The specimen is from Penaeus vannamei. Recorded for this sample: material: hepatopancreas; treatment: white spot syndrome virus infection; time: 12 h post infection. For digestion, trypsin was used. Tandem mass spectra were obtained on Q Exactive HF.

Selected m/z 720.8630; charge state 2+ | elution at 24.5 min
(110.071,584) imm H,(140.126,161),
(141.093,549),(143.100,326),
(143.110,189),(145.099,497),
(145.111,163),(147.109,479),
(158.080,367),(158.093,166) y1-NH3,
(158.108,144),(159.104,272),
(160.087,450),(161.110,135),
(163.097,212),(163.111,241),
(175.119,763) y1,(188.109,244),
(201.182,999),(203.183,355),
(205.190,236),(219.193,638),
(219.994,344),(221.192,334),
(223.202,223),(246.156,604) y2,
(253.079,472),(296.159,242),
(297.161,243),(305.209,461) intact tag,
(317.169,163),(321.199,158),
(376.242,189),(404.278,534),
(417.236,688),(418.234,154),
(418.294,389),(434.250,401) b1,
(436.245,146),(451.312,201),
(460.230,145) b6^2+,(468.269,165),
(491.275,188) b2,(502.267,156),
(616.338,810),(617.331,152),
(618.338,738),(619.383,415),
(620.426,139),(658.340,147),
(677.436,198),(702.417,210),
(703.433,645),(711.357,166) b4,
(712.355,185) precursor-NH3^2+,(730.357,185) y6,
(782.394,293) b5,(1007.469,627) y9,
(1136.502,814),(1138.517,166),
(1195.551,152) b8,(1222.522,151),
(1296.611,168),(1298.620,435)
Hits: {"[iTRAQ8plex]-EGGYAHFEAR": "99%"}
Mods: an iTRAQ 8-plex tag on the N-terminus
Elemental formula: C57[13C]7H93N18[15N]O19
Theoretical neutral mass: 1439.7100 Da
Error: +1.0 ppm
Matched intensity: 23%
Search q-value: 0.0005
Residues the ladder does not order: G3-Y4, F7-E8